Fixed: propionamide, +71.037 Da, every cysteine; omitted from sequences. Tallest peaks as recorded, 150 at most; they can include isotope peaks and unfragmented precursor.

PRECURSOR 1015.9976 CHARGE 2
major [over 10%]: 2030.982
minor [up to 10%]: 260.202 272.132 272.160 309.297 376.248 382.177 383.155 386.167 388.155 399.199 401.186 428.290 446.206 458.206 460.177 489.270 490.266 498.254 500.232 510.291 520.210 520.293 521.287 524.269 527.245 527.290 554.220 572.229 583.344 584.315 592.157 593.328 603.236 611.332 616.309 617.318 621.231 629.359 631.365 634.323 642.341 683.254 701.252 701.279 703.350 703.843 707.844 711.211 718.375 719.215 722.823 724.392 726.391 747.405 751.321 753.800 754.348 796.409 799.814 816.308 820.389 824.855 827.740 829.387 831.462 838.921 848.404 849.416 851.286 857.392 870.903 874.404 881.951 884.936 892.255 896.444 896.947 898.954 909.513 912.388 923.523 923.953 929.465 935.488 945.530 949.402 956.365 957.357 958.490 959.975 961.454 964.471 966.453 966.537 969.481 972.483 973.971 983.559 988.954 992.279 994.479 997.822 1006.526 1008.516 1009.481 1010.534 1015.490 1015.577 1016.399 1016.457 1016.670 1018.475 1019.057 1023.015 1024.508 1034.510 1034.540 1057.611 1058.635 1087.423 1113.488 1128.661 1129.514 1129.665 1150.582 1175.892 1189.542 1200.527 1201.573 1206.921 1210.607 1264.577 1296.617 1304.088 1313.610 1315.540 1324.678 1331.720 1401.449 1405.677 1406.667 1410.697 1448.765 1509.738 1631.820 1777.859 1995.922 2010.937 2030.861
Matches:
1. SPSQGDEDSALILTQDNLK [0.90]
Mods: none
Elemental formula: C84H139N23O35
Precursor error: +0.1 ppm
Share of listed intensity explained: 56%
Cleavages seen: 11 of 18
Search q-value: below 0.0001
Neutral mass: 2029.981 Da
Residues the ladder does not order: S3-Q4, G5-D6, T14-Q15, D16-K19
Matched peaks: 382.177 is b4-H2O; 383.155 is b4-NH3; 489.270 is y4; 554.220 is b6-H2O; 572.229 is b6; 683.254 is b7-H2O; 701.279 is b7; 718.375 is y6; 816.308 is b8; 831.462 is y7; 923.953 is y17 2+; 956.365 is b10-H2O; 972.483 is y18 2+; 1057.611 is y9; 1128.661 is y10; 1200.527 is b12; 1296.617 is b13-NH3; 1313.610 is b13; 1631.820 is y15; 2030.982 is precursor

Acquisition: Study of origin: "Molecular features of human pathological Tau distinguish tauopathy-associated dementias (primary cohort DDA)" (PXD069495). The sample was prepared from Homo sapiens. Recorded for this sample: material: cerebral cortex; clinical group: chronic traumatic encephalopathy; extract: sarkosyl-insoluble fraction. Protease: trypsin. The instrument was timsTOF Pro.